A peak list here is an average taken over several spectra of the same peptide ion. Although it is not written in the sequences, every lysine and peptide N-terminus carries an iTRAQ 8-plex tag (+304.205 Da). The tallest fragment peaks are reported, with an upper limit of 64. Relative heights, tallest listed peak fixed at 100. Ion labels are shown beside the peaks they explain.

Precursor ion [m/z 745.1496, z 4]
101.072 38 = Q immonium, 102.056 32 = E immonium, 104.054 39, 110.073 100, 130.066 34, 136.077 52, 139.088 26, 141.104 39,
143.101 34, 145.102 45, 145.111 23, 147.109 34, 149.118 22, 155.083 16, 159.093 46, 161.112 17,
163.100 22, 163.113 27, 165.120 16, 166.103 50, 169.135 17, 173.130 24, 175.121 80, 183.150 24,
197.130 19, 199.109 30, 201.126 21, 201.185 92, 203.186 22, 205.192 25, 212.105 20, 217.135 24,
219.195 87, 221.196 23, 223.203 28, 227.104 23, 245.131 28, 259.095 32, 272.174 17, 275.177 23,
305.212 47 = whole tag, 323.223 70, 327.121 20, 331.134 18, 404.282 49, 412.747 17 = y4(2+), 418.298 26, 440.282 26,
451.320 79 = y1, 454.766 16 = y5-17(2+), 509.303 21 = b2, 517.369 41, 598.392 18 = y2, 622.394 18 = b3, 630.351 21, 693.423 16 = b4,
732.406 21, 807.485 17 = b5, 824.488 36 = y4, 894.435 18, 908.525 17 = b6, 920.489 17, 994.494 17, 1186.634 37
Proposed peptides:
1) GFIANTLTPFVGDAN[+0.9840]TQTPEFK (very likely, 90%)
Bond coverage: 8 of 21; Taxon: Escherichia coli; Stretches of unproven order: G1-F2, L7-T18, P19-E20

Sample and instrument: The biological source of the sample is Escherichia coli. The spectra were recorded with HCD fragmentation.